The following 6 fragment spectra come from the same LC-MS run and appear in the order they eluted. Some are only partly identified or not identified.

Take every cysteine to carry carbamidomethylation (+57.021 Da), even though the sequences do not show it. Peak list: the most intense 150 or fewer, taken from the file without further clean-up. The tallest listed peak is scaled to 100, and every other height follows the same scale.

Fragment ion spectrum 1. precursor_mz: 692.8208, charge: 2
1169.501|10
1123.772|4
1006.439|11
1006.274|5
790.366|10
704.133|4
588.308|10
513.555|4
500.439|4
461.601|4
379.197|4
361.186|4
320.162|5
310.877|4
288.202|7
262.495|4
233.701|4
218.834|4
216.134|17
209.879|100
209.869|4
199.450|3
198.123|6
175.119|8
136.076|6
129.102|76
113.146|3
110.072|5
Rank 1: SKYTDSDGNEIR
How sure: 98%
Lower-ranked matches: none in contention
Cleavages seen: 6 of 11
Interpreted peaks:
mz,ion
136.076,imm. Y
175.119,y1
198.123,b2-H2O
216.134,b2
288.202,y2
361.186,b3-H2O
379.197,b3
588.308,y5
790.366,y7
1006.439,y9
1169.501,y10

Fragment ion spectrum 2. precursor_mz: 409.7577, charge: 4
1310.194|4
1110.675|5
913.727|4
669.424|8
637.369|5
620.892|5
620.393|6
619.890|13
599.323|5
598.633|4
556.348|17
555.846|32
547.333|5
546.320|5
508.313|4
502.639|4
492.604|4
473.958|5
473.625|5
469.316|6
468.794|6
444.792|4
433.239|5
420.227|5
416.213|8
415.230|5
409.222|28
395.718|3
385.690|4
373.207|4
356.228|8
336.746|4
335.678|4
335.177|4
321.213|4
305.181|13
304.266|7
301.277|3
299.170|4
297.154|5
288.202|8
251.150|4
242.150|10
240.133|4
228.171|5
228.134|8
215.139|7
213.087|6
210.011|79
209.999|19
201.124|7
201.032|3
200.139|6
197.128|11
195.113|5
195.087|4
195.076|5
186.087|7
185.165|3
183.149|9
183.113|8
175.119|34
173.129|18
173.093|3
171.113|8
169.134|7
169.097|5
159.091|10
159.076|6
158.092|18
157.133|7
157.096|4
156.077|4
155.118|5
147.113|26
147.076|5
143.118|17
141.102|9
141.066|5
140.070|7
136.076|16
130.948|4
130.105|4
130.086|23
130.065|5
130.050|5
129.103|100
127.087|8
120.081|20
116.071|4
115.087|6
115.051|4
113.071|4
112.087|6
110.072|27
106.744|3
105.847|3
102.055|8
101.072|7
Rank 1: INAVKPLRKPVCIK
How sure: 95%
Lower-ranked matches: none in contention
Cleavages seen: 7 of 13
Interpreted peaks:
mz,ion
112.087,imm. R-NH3
129.103,y1-H2O
130.086,y1-NH3
147.113,y1
200.139,a2
228.134,b2
299.170,b3
420.227,y3
508.313,y13^3
547.333,y9-NH3^2
555.846,y9^2
556.348,y9^2 iso1
599.323,y5-NH3
619.890,y10^2
620.393,y10^2 iso1
620.892,y10^2 iso2
669.424,y11^2
1110.675,y9

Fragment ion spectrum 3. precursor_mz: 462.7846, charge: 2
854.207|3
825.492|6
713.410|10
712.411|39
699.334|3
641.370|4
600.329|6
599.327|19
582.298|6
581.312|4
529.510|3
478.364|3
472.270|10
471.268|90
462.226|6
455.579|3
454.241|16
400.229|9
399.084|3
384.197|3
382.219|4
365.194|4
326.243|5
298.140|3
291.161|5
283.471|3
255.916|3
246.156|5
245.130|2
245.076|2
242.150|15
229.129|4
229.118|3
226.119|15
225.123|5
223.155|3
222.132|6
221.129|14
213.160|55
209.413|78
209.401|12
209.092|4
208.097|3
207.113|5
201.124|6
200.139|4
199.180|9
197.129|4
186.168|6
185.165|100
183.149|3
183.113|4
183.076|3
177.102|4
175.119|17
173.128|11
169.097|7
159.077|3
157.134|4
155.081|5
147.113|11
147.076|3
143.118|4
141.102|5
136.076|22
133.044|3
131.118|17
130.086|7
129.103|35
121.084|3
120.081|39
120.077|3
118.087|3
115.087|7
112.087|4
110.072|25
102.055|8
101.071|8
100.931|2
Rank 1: VLLQPQRA
How sure: 85%
Lower-ranked matches: none in contention
Cleavages seen: 5 of 7
Interpreted peaks:
mz,ion
101.071,imm. Q
112.087,imm. R-NH3
185.165,a2
186.168,a2 iso1
213.160,b2
226.119,int(QP)
229.129,y2-NH3
242.150,int(LQ)
246.156,y2
326.243,b3
382.219,int(PQR)
454.241,y4-NH3
471.268,y4
472.270,y4 iso1
582.298,y5-NH3
599.327,y5
600.329,y5 iso1
712.411,y6
713.410,y6 iso1
825.492,y7

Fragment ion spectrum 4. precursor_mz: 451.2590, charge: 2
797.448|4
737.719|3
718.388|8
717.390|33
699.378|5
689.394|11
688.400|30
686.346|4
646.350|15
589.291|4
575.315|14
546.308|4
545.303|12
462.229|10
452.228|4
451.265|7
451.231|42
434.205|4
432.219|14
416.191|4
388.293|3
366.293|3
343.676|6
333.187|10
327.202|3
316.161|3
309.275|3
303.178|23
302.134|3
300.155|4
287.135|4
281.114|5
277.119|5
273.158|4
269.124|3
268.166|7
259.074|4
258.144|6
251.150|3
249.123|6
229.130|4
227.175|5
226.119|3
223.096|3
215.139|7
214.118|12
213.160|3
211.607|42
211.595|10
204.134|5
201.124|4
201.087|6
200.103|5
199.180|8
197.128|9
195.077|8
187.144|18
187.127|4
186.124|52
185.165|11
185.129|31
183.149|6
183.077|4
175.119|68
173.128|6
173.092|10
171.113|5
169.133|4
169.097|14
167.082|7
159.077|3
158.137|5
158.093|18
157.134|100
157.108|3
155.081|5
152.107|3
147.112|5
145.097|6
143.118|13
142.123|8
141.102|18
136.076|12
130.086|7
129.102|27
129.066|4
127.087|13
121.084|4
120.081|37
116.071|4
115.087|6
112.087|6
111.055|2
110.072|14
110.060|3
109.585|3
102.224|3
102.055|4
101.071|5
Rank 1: ALATLEGAR
How sure: 90%
Lower-ranked matches: none in contention
Cleavages seen: 6 of 8
Interpreted peaks:
mz,ion
102.055,imm. E
112.087,imm. R-NH3
157.108,y1-H2O
157.134,a2
158.093,y1-NH3
158.137,a2 iso1
175.119,y1
185.129,b2
229.130,y2-NH3
273.158,y5^2
300.155,int(LEG)
303.178,y3
432.219,y4
545.303,y5
546.308,y5 iso1
646.350,y6
699.378,y7-H2O
717.390,y7
718.388,y7 iso1

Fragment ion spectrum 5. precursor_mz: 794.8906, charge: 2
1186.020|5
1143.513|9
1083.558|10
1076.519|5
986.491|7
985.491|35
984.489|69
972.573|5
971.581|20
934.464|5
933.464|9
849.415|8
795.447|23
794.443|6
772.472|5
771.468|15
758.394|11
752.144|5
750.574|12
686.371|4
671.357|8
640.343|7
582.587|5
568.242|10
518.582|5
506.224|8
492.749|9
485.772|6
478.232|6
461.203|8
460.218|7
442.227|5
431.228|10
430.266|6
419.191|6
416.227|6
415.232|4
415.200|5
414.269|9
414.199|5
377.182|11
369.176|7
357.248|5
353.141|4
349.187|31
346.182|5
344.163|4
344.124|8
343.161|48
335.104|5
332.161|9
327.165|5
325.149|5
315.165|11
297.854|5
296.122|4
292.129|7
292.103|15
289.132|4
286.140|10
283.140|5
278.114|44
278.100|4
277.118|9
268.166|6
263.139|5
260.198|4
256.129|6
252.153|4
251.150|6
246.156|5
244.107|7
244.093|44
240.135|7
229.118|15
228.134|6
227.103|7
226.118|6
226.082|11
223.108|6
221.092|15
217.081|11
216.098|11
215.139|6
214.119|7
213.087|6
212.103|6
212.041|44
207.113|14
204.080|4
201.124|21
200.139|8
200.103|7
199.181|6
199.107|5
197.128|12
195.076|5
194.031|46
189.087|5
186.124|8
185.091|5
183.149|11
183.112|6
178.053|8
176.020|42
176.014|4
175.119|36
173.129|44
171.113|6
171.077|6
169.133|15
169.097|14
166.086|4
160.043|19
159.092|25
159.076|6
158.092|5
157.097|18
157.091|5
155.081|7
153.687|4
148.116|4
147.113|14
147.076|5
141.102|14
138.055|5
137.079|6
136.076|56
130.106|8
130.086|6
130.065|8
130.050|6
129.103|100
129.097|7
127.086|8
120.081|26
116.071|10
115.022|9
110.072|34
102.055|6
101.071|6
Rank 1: YGGVEVPESPYHVR
How sure: 85%
Lower-ranked matches: none in contention
Cleavages seen: 8 of 13
Interpreted peaks:
mz,ion
102.055,imm. E
110.072,imm. H
136.076,imm. Y
137.079,imm. Y iso1
158.092,y1-NH3
175.119,y1
214.119,int(GGV)
221.092,b2
278.114,b3
286.140,int(GVE)
343.161,int(GGVE)
344.163,int(GGVE) iso1
349.187,a4
377.182,b4
478.232,a5
492.749,y8^2
506.224,b5
671.357,y5
758.394,y6
984.489,y8
985.491,y8 iso1
986.491,y8 iso2
1083.558,y9

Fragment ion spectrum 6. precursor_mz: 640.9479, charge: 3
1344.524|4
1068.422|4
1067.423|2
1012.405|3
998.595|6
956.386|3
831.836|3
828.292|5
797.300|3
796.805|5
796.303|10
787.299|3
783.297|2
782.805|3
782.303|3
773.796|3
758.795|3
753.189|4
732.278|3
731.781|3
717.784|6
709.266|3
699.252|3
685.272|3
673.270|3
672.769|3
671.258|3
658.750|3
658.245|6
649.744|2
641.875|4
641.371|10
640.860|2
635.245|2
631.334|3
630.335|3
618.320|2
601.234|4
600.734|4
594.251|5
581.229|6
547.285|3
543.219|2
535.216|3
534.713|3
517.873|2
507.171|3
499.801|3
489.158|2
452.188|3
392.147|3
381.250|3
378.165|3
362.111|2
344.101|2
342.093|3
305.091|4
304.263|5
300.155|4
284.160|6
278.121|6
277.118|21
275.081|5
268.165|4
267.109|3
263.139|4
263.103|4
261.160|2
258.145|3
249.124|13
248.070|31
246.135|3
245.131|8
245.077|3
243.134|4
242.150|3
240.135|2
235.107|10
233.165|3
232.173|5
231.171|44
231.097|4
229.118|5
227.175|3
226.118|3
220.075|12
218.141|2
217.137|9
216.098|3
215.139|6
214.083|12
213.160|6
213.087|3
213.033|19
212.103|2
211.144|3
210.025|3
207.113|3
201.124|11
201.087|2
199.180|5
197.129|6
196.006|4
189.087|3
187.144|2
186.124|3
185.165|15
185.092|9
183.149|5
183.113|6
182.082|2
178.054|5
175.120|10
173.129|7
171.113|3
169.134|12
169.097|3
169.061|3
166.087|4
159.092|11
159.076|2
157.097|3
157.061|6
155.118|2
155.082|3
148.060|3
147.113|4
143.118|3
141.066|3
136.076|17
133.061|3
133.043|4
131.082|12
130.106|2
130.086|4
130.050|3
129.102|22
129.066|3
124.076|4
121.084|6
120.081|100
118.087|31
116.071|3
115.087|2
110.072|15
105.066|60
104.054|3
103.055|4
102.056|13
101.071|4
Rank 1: no confident match

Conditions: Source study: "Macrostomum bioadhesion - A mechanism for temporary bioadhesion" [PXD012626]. The sample was prepared from Macrostomum lignano. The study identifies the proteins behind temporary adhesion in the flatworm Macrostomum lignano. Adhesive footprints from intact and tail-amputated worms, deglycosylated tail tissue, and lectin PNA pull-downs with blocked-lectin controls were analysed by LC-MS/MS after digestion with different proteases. Conditions of this sample: strain: DV1. The enzyme used for digestion was trypsin. Instrument: Q Exactive, HCD.